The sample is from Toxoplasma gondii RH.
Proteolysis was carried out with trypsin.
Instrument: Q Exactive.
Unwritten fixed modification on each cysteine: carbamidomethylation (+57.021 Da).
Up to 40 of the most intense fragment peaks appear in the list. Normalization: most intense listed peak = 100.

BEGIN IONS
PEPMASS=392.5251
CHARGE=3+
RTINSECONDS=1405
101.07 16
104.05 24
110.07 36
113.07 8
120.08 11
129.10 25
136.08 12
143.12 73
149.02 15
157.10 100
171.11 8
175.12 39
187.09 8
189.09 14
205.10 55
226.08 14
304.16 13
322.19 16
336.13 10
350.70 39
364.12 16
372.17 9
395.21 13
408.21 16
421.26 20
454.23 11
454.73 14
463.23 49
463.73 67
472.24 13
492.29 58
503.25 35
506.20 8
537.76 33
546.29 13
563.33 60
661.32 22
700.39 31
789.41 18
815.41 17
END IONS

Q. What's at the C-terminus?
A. That is arginine (R).

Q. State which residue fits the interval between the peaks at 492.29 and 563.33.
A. The spacing comes out at 71.04. That corresponds to alanine (A), residue mass 71.04.

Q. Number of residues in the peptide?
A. 10 residues.

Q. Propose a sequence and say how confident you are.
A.
1. TMQDHAAVFR [0.99]

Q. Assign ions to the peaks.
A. 175.12 -> y1, 322.19 -> y2, 421.26 -> y3, 492.29 -> y4, 563.33 -> y5, 700.39 -> y6, 350.70 -> y6^2+, 815.41 -> y7, 408.21 -> y7^2+, 472.24 -> y8^2+, 537.76 -> y9^2+, 463.23 -> y8-H2O^2+, 463.73 -> y8-NH3^2+, 205.10 -> a2, 143.12 -> AV-CO internal, 171.11 -> AV internal, 101.07 -> Q immonium, 104.05 -> M immonium, 110.07 -> H immonium, 120.08 -> F immonium

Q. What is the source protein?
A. Succinate dehydrogenase [ubiquinone] flavoprotein subunit, mitochondrial (BN1205_030210, B9PZU5), residues 538 to 547.